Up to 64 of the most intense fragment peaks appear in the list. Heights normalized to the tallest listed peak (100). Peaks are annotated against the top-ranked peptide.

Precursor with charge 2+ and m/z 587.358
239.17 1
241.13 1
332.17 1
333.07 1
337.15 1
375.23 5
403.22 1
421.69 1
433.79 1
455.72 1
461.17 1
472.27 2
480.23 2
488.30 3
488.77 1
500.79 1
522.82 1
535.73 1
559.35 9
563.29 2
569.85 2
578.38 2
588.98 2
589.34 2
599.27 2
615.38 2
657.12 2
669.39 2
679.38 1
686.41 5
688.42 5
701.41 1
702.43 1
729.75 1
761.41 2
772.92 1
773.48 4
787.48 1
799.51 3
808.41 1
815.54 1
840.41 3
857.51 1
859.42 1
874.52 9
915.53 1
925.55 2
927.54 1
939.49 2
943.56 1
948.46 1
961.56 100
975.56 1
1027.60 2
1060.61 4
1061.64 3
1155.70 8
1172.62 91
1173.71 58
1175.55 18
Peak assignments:
mz,ion
961.56,y8
1173.71,precursor
559.35,y5
874.52,y7
375.23,y3
686.41,b6
1060.61,y9
773.48,y6
488.30,y4
799.51,b7
669.39,b6-NH3
615.38,b5
472.27,y8-H2O^2
1027.60,b9
943.56,y8-H2O
403.22,int. STK[hydroxyisobutyryl]
857.51,y7-NH3
Peptide matches:
* IVSTK[hydroxyisobutyryl]AILDK - highly likely
Mods: hydroxyisobutyrylation on K5
Molecular formula: C53H96N12O17
Calculated monoisotopic mass: 1172.7016 Da
Share of listed intensity explained: 54%
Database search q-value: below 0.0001

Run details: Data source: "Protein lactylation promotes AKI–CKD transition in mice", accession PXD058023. The sample comes from Mus musculus. The sample: material: kidney. The protein sample was treated with trypsin for digestion. Which instrument? timsTOF Pro. The peak lists were processed by MaxQuant, which moves fragments of known charge to their 1+ m/z.